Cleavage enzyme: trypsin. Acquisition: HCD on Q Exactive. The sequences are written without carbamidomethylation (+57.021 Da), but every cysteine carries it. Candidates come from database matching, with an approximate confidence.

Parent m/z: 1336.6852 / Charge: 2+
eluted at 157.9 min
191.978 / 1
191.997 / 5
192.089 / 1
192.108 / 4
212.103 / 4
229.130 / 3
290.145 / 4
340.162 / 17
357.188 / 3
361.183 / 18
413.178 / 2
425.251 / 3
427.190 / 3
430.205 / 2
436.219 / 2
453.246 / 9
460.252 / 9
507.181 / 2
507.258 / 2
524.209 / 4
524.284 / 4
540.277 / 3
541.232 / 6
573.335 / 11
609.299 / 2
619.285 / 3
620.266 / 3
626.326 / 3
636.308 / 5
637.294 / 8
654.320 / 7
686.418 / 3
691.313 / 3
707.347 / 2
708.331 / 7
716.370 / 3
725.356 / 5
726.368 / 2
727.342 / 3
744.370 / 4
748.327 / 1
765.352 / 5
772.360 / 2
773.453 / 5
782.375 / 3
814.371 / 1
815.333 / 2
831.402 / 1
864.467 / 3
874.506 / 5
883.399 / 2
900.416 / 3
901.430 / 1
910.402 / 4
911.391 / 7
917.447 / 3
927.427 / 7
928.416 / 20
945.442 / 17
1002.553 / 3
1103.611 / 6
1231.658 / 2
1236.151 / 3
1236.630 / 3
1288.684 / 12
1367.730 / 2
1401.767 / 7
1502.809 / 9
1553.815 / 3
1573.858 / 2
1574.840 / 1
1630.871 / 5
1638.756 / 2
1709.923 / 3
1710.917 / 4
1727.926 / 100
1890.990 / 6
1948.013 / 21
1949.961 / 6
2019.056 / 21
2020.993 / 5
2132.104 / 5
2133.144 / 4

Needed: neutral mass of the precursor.
From (m/z − 1.00728) × 2 we get 2671.356 Da.

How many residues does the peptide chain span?
Number of residues: 26.

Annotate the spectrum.
mz,ion
290.145,y2
361.183,y3
460.252,y4
573.335,y5
686.418,y6
773.453,y7
874.506,y8
1002.553,y9
1103.611,y10
1231.658,y11
1288.684,y12
1401.767,y13
1502.809,y14
1573.858,y15
1630.871,y16
1727.926,y17
864.467,y17++
1890.990,y18
1948.013,y19
2019.056,y20
1236.151,y24++
413.178,b4
541.232,b5
654.320,b6
725.356,b7
782.375,b8
945.442,b9
1709.923,y17-H2O
1710.917,y17-NH3
524.209,b5-NH3
636.308,b6-H2O
637.294,b6-NH3
707.347,b7-H2O
708.331,b7-NH3
765.352,b8-NH3
927.427,b9-H2O
928.416,b9-NH3
626.326,a6
917.447,a9
212.103,internal PN
340.162,internal PNQ
427.190,internal SPNQ
453.246,internal PNQI
524.284,internal PNQIA

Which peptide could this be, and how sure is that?
- NSPNQIAGYPGATLGQTQTSILVADR [99%]

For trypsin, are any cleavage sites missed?
Zero.

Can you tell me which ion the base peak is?
It is y17 at m/z 1727.926: the last 17 residues (PGATLGQTQTSILVADR), charge 1+.